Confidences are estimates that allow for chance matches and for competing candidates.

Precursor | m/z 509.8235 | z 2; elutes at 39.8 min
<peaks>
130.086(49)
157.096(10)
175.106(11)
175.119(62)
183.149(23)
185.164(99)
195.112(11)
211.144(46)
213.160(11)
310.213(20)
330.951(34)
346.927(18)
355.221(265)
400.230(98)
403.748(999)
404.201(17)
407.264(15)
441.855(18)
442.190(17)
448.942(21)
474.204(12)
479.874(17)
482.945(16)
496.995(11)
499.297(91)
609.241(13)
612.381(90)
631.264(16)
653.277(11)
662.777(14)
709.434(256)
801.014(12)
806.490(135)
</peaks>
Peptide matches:
  LVPPLVPQR - very high, 99%
Mods: none
Molecular formula: C48H83N13O11
Source protein: Structure-specific endonuclease subunit SLX4 (SLX4, Q8IY92)
Residues: 550-558
Measured neutral mass: 1017.632 Da
Residues the ladder does not order: L1-V2, P7-Q8
Matched peaks: y1 (175.119) | PL-CO internal (183.149) | a2 (185.164) | PP internal (195.112) | PL internal (211.144) | b2 (213.160) | b3 (310.213) | y6^2 (355.221) | y3 (400.230) | y7^2 (403.748) | b4 (407.264) | y4 (499.297) | y5 (612.381) | y6 (709.434) | y7 (806.490)

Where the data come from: Sampled organism(s): Homo sapiens. Digestion was done with trypsin. Fragmentation mode: HCD.